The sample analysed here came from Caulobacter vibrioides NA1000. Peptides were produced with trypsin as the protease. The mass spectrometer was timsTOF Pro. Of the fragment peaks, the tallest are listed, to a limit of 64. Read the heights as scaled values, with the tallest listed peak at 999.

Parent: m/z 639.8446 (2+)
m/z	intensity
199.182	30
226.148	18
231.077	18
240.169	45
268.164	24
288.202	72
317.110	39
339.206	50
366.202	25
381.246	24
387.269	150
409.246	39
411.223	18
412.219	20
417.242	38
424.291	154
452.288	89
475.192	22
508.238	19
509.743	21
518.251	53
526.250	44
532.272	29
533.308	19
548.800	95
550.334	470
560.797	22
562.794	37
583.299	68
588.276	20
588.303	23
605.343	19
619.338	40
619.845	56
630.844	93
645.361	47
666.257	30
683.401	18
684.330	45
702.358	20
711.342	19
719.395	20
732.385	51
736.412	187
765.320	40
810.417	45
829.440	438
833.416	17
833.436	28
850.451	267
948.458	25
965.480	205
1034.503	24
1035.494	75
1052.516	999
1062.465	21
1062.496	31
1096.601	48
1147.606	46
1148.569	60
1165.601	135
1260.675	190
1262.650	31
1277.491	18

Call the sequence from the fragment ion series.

At charge 2+, a precursor m/z of 639.8446 gives a neutral mass of 1277.675 Da.

y series, read from the C-terminus, beginning at water plus a proton (19.018):
y2 288.202: +269.184 = possibly L/I + R
y3 387.269: +99.067 = V
y4 550.334: +163.065 = Y
y5 736.412: +186.078 = W
y6 850.451: +114.039 = N
y7 965.480: +115.029 = D
y8 1052.516: +87.036 = S
y9 1165.601: +113.085 = L/I
Remaining mass between the last y ion and MH+: 113.08 = L/I

Combined: LLSDNWYV[gap 269.184]. These steps give only the mass of each gap. Each L may be isoleucine.

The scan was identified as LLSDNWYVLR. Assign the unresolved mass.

Gap 269.184 -> LR (269.185)
The peptide's calculated mass is 1277.677 Da.

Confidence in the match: 99%
Marked peaks: a2 199.182, y2 288.202, internal SDN 317.110, y3 387.269, b4-H2O 411.223, y8-NH3++ 518.251, b5-NH3 526.250, y4-NH3 533.308, y4 550.334, y9++ 583.299, p-H2O++ 630.844, b6-H2O 711.342, y5-NH3 719.395, y5 736.412, y6-NH3 833.436, y6 850.451, y7-NH3 948.458, y7 965.480, y8-H2O 1034.503, y8-NH3 1035.494, y8 1052.516, y9-NH3 1148.569, y9 1165.601